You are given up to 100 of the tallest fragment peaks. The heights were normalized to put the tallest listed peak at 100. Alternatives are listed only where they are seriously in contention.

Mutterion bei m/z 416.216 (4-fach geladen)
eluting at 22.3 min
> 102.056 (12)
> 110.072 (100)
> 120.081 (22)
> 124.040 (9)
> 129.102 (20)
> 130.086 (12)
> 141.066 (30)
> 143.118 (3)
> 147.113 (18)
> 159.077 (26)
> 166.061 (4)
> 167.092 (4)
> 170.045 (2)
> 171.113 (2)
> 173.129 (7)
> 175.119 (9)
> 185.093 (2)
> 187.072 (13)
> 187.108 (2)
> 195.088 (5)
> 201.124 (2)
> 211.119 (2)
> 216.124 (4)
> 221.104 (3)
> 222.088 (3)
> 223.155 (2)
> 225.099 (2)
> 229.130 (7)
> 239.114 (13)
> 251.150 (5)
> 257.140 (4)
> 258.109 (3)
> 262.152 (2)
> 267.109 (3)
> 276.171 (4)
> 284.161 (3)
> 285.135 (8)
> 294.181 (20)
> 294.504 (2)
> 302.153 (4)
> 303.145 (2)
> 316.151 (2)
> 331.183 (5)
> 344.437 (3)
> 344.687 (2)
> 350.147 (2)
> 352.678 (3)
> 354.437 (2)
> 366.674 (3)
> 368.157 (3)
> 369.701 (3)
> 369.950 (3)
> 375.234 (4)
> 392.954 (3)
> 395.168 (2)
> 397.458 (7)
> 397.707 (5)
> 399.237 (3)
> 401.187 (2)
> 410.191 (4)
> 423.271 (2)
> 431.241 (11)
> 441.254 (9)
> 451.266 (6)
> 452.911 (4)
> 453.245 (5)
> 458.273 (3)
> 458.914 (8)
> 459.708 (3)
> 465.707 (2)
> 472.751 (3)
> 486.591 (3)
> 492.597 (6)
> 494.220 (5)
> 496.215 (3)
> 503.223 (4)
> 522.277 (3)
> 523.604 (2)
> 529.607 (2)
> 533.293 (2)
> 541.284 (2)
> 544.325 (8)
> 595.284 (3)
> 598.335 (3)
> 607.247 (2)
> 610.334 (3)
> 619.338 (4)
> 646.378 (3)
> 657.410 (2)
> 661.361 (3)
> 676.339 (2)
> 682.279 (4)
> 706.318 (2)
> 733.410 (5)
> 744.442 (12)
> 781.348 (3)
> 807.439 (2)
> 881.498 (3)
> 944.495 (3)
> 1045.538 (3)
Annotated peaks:
102.06	imm E
110.07	imm H
120.08	imm F
129.10	y1-H2O
130.09	y1-NH3
147.11	y1
159.08	a2
173.13	internal SI-CO
187.07	b2
201.12	internal SI
211.12	internal TH-CO
216.12	y3++
221.10	internal TH-H2O
223.16	internal LH-CO
225.10	internal HS
239.11	internal TH
251.15	internal LH
257.14	internal HF-CO
258.11	internal EQ
267.11	internal HE
276.17	y2-H2O
285.14	internal HF
294.18	y2
294.50	y7+++
344.44	y11++++
344.69	y11++++ M+1
350.15	internal ETH-H2O
368.16	internal ETH
369.70	y12++++
369.95	y12++++ M+1
395.17	internal HEQ
431.24	y3
441.25	y7++
451.27	internal HSIL
458.91	y11+++
459.71	b8++
492.60	y12+++
494.22	b9-H2O++
496.22	internal THEQ
503.22	b9++
544.33	y4
610.33	y10-H2O++
619.34	y10++
657.41	y5
682.28	b6
744.44	y6
781.35	b7
881.50	y7
Call: GETHEQVHSILHFK 0.99
Formula: C74H112N22O22
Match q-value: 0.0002
Protein match: Heparin cofactor 2 (SERPIND1, P05546)
Organism: Homo sapiens

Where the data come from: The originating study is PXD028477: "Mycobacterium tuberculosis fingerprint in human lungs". The study's record names Homo sapiens and Mycobacterium tuberculosis H37Rv. Conditions of this sample: material: exhaled breath condensate; extract: total protein, trypsin digest. The digesting enzyme was trypsin. Acquisition instrument: Q Exactive HF-X.